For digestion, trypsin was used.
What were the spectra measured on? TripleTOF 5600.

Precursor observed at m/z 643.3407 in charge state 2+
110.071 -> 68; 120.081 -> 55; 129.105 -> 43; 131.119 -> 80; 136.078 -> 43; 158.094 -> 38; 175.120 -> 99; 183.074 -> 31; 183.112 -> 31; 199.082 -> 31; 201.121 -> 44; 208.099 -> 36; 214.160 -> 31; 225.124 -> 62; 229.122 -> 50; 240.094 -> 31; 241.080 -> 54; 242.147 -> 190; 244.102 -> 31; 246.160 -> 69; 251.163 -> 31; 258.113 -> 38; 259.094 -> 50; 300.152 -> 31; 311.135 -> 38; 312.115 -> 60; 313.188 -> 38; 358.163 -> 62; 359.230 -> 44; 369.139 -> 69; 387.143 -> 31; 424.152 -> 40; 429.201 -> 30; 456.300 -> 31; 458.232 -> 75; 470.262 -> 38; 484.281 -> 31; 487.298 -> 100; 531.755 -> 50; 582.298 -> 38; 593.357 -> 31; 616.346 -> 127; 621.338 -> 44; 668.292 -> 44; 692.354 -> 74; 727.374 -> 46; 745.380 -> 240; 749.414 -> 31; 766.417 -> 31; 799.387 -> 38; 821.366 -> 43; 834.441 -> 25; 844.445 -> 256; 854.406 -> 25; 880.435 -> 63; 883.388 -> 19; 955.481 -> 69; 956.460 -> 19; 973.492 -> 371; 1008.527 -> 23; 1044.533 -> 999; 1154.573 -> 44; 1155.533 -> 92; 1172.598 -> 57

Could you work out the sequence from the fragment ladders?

The precursor has m/z 643.3407 and charge 2+, which gives a neutral mass of 1284.667 Da.

y series, read from the C-terminus, beginning at water plus a proton (19.018):
y1 175.120: +156.102 = R
y2 246.160: +71.040 = A
y4 487.298: +241.138 = maybe L/I + Q; order not shown
y5 616.346: +129.048 = E
y6 745.380: +129.034 = E
y7 844.445: +99.065 = V
y8 973.492: +129.047 = E
y9 1044.533: +71.041 = A
y10 1172.598: +128.065 = Q
What remains between the final y ion and the whole peptide (MH+)? 113.08 = L/I

b ions read from the N-terminal end; the starting point is a proton (1.007):
b2 242.147: +241.140 = maybe L/I + Q; order not shown
b3 313.188: +71.041 = A
b? 799.387: +486.199 = a gap of unknown composition

The steps fix LQAEVEE(241.138 Da)AR, where a mass stands for residues that they leave open. Mass does not tell L from I, so L stands for either.

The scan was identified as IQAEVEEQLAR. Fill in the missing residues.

Gap 241.138 -> QL (241.143)
Peptide mass: 1284.667 Da (calculated).

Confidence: 99%
Ions assigned: 175.120 = y1; 246.160 = y2; 487.298 = y4; 616.346 = y5; 745.380 = y6; 844.445 = y7; 973.492 = y8; 1044.533 = y9; 1172.598 = y10; 242.147 = b2; 313.188 = b3; 799.387 = b7; 158.094 = y1-NH3; 727.374 = y6-H2O; 955.481 = y8-H2O; 956.460 = y8-NH3; 1154.573 = y10-H2O; 225.124 = b2-NH3; 241.080 = int. EE-H2O; 259.094 = int. EE; 358.163 = int. EVE; 429.201 = int. AEVE